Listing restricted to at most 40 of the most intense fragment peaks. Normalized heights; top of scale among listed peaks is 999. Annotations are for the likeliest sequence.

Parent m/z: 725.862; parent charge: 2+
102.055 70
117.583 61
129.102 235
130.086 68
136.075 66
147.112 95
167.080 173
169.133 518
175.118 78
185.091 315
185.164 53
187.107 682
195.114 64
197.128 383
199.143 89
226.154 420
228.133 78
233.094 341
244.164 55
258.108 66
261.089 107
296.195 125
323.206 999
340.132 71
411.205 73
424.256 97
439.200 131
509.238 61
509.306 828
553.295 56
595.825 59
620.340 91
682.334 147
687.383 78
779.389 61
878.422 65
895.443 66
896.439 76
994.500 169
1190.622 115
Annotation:
187.107 → y2
509.306 → y5
895.443 → y8
994.500 → y9
1190.622 → y11
595.825 → y11 2+
261.089 → b2
620.340 → y6-H2O
878.422 → y8-NH3
340.132 → b3-H2O
439.200 → b4-H2O
102.055 → a1
233.094 → a2
296.195 → int. PVV
323.206 → int. PPK
424.256 → int. PVVQ
553.295 → int. PVVQE
682.334 → int. PVVQEE
ID: EMPVVQEEPPKPA (90%)
Calculated mass: 1449.7174 Da; Share of listed intensity explained: 57%; Bonds covered: 5 of 12; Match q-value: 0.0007; Measured neutral mass: 1449.709 Da

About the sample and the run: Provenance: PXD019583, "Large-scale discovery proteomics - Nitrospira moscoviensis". The origin of the sample is Nitrospira moscoviensis. Proteolysis: trypsin. Acquisition was done on Q Exactive.